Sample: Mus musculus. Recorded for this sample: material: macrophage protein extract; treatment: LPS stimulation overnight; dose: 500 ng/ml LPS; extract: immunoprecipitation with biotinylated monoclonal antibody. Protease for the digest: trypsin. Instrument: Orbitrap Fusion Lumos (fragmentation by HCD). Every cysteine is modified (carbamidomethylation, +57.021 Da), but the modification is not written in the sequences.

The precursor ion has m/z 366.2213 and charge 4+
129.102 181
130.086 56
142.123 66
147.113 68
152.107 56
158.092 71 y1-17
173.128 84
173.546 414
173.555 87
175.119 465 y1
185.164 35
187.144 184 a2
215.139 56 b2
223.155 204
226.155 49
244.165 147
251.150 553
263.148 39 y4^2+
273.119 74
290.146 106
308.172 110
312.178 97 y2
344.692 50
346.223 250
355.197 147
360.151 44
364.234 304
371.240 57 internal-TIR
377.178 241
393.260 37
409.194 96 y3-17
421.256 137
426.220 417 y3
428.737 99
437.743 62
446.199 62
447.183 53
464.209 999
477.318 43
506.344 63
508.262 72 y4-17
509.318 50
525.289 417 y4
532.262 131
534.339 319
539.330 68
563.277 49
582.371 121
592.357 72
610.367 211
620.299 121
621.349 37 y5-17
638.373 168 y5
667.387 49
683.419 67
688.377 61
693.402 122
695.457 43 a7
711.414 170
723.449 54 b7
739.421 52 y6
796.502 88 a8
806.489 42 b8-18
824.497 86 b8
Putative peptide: LTIRPAATLVNHR
ID confidence: almost certain
Calculated mass: 1460.8576 Da
Mass error: -1.0 ppm
Share of listed intensity explained: 28%
Bonds covered: 7 of 12
Order not shown by the fragments: L1-T2, I3-A7